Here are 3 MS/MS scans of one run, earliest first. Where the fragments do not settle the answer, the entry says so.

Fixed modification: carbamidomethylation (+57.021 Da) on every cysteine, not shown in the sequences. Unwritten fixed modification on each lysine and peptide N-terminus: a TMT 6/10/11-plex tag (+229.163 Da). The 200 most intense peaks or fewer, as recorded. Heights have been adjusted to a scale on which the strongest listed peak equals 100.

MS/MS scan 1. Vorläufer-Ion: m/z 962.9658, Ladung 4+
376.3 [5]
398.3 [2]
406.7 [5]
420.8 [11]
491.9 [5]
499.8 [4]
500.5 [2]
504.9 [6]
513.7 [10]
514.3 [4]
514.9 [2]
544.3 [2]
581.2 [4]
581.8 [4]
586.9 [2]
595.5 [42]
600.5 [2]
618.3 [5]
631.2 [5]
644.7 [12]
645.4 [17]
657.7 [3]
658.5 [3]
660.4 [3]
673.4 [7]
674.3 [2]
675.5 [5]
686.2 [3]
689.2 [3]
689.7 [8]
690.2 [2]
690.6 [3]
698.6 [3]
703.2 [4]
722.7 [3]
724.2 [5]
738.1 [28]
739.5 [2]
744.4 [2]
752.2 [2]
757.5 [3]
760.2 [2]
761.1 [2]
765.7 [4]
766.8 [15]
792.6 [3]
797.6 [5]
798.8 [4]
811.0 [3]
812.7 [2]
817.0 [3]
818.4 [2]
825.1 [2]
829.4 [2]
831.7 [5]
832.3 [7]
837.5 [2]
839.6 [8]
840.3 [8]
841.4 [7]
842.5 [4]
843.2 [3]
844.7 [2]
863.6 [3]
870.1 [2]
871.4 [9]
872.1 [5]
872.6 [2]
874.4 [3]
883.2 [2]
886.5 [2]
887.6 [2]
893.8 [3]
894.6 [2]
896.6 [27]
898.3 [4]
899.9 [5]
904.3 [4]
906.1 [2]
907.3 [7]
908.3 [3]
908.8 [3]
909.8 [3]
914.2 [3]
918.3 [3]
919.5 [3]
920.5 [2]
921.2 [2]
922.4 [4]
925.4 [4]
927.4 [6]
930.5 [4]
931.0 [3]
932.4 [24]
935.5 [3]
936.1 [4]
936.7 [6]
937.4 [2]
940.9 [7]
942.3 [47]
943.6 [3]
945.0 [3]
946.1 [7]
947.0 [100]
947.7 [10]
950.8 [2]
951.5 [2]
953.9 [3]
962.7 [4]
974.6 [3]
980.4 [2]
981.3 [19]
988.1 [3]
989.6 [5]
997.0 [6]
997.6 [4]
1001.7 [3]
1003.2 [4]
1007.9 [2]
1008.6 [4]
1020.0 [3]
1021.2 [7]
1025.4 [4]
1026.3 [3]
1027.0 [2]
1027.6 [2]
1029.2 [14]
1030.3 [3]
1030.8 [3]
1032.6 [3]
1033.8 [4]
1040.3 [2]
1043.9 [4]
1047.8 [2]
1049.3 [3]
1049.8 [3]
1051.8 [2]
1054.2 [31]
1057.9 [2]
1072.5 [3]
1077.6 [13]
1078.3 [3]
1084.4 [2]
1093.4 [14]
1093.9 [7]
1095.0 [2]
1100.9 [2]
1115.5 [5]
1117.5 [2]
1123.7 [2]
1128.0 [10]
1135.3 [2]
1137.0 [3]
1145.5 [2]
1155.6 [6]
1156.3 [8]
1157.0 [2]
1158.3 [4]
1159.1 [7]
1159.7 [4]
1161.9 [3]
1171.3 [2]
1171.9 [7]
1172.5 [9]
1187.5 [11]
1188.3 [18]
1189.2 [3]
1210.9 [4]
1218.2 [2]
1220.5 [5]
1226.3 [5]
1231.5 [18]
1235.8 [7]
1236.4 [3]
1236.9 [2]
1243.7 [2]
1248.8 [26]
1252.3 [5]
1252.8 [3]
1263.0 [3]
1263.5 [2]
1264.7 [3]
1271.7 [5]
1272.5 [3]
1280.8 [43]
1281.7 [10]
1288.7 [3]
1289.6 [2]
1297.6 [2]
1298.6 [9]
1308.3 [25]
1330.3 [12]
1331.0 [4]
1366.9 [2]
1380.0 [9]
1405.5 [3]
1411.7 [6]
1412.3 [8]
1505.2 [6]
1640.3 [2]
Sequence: RAFVHWYVGEGMEEGEFSEAREDM(+15.99)AALEK isolated at M+1 - very high
Chemical formula: C164[13C]8H257N41[15N]2O53S2
Backbone bonds with an ion: 12 of 28
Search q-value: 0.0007
Order not shown by the fragments: R1-H5, G9-E10, E14-E16, S18-A26, L27-E28
Ion assignments: y(1) 376.3 | y(13)(2+) 871.4 | y(16)(2+) 1029.2 | y(17)(2+) 1093.4 | y(19)(2+) 1187.5 | y(21)(2+) 1280.8 | y(22)(2+) 1330.3 | b(5) 840.3 | b(5)(2+) 420.8 | b(6)(2+) 513.7 | b(7)(2+) 595.5 | b(8) 1288.7 | b(8)(2+) 644.7 | b(10)(2+) 738.1 | b(11)(2+) 766.8 | b(13)(2+) 896.6 | b(16)(2+) 1054.2 | b(17)(2+) 1128.0 | b(26)(3+) 1077.6 | b(7)-NH3 1172.5 | y(4) or y(10)(2+) 689.7 | b(23)(3+) or b(15)-NH3(2+) 981.3

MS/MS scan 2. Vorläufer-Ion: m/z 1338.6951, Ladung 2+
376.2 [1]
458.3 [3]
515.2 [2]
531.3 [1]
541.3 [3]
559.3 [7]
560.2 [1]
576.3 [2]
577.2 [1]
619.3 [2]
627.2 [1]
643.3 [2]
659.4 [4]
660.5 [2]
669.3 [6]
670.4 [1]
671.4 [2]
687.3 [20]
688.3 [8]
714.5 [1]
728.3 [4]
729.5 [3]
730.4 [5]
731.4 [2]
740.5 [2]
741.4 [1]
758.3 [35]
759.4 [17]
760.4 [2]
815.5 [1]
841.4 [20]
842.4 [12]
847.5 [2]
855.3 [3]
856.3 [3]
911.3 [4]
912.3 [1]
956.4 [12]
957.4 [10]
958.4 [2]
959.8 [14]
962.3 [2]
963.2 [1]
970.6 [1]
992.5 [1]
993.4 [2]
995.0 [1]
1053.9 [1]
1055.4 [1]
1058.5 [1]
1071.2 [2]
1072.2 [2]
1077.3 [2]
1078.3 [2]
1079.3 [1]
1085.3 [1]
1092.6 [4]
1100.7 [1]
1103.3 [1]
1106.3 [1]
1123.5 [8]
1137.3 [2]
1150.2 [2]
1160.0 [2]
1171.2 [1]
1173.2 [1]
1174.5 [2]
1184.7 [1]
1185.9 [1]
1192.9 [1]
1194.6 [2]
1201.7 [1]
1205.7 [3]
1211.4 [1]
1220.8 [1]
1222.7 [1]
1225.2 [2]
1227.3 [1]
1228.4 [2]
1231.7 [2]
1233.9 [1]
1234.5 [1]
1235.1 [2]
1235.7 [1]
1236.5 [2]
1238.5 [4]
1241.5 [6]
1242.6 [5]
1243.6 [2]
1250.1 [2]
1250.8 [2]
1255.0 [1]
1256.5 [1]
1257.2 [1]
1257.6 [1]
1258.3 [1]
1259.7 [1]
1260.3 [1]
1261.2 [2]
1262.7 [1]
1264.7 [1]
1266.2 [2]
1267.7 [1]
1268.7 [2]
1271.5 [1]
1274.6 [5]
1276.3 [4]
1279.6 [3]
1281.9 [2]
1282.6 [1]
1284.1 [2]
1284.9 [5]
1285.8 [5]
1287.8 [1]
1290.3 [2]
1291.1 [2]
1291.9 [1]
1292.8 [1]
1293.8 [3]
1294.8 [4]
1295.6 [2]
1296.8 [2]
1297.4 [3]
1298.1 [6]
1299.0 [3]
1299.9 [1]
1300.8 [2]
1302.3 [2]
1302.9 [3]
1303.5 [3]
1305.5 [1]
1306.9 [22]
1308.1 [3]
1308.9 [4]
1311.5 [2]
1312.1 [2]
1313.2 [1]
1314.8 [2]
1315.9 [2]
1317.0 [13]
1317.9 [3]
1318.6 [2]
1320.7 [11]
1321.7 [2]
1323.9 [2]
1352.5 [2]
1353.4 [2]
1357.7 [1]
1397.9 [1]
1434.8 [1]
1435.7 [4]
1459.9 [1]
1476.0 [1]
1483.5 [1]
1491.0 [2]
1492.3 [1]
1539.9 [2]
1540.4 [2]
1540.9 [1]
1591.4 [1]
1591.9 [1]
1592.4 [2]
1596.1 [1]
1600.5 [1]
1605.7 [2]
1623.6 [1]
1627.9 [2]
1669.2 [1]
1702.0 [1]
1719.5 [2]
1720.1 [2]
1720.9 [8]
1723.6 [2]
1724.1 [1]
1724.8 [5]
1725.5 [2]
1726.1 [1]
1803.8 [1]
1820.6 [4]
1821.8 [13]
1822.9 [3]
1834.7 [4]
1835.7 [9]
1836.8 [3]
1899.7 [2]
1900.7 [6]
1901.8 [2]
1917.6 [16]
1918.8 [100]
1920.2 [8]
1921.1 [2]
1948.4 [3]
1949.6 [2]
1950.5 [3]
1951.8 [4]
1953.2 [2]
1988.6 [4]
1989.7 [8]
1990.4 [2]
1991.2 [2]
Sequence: DLTQAPPPSGLQ(+0.98)GLDDIGYIGYR - moderate; else DLTQAPPPSGLQGLDDIGYIGYR isolated at M+1 - very low
From protein: Rho GTPase-activating protein 23 (Arhgap23, Q69ZH9)
Ion assignments for the first candidate: y(6) 728.3 | y(7) 841.4 | y(8) 956.4 | y(11) 1241.5 | y(16) 1724.8 | y(17) 1821.8 | y(18) 1918.8 | y(18)(2+) 959.8 | b(2) 458.3 | b(3) 559.3 | b(4) 687.3 | b(5) 758.3 | b(6) 855.3 | b(12) 1435.7 | b(15) 1720.9 | b(16) 1835.7 | b(3)-H2O 541.3 | b(4)-H2O 669.3 | a(4) 659.4 | a(5) 730.4 | b(3) M+1 560.2 | b(4)-H2O M+1 670.4 | b(4) M+1 688.3 | b(5) M+1 759.4 | y(7) M+1 842.4 | y(11) M+1 1242.6 | y(17) M+1 1822.9 | b(16) M+1 1836.8

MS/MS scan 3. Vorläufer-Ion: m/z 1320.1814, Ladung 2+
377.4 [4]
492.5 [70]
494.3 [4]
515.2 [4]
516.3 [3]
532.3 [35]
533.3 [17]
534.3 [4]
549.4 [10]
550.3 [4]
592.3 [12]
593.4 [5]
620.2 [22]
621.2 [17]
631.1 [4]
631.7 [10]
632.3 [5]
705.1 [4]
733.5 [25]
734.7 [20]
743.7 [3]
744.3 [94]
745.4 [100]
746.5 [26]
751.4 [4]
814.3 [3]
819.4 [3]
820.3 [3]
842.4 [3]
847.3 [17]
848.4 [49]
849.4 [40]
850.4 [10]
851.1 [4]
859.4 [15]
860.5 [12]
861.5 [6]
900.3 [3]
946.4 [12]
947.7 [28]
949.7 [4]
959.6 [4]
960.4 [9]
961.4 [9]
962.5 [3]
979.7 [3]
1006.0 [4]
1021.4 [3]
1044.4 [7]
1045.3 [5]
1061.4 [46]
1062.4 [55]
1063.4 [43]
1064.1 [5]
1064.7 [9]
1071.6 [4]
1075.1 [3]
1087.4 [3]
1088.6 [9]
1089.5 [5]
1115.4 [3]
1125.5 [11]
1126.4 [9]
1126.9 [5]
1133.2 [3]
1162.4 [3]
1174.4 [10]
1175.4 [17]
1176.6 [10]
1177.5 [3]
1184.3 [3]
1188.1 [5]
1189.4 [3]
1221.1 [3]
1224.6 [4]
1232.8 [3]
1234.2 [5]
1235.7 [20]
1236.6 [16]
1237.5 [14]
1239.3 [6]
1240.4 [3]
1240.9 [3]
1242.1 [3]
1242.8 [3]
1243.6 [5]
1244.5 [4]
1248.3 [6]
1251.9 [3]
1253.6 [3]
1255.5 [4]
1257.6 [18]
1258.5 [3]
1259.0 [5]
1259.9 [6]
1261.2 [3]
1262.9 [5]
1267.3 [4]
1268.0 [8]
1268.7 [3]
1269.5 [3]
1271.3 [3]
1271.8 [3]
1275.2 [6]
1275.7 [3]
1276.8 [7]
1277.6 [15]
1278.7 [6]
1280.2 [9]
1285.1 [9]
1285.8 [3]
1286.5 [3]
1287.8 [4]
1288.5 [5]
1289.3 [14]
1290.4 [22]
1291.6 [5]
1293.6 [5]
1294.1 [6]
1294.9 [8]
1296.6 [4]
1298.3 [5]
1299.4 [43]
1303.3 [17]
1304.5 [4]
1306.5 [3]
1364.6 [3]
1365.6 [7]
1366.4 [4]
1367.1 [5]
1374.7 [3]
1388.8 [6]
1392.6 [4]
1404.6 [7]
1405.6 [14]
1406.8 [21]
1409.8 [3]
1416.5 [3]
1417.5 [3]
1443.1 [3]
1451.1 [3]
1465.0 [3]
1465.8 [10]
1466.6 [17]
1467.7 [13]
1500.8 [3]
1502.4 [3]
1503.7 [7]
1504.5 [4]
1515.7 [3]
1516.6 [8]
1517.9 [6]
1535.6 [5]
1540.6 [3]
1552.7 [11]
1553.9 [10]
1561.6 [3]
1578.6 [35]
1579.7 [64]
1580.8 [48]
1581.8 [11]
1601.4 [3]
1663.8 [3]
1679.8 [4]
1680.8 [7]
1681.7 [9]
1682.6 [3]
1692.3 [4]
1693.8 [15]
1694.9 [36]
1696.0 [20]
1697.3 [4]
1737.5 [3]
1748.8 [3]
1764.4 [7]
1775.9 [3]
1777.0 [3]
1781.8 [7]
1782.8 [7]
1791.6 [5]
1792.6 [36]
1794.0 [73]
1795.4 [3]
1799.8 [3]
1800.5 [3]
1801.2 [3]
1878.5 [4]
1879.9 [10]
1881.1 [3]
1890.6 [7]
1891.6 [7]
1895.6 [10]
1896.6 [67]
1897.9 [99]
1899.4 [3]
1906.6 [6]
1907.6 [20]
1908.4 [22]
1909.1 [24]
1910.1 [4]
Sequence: FDGALNVDLTEFQTN(+0.98)LVPYPR - high; else FDGALNVDLTEFQ(+0.98)TNLVPYPR - very low
Chemical formula: C118[13C]4H184N27[15N]O37
Backbone bonds with an ion: 13 of 20
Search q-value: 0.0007
Order not shown by the fragments: F1-G3, L5-N6, L16-V17, P18-R21
Ion assignments for the first candidate: y(4) 532.3 | y(6) 744.3 | y(7) 859.4 | y(8) 960.4 | y(9) 1088.6 | y(10) 1235.7 | y(11) 1364.6 | y(12) 1465.8 | y(13) 1578.6 | y(14) 1693.8 | y(15) 1792.6 | b(3) 549.4 | b(4) 620.2 | b(6) 847.3 | b(7) 946.4 | b(8) 1061.4 | b(9) 1174.4 | b(11) 1404.6 | b(13) 1679.8 | y(7)-NH3 842.4 | b(8)-NH3 1044.4 | b(10)-H2O 1257.6 | a(4) 592.3 | a(6) 819.4 | b(5) or y(12)(2+) 733.5 | y(4) M+1 533.3 | b(3) M+1 550.3 | b(8)-NH3 M+1 1045.3 | y(9) M+1 1089.5 | y(10) M+1 1236.6

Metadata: Taxon: Mus musculus. Experimental condition: strain: C57BL/6J background; material: hippocampus; time: postnatal day 20; extract: total proteome (phospho-enrichment flow-through), high-pH reversed-phase fraction; tmt mix: 5 control and 5 Ndr1/2 double knockout hippocampi; fraction: high-pH fraction 4. Protease used: trypsin. The fragmentation method was CID, and the measurements were made on Orbitrap Eclipse. Expect fragment mass errors of up to 0.5 m/z.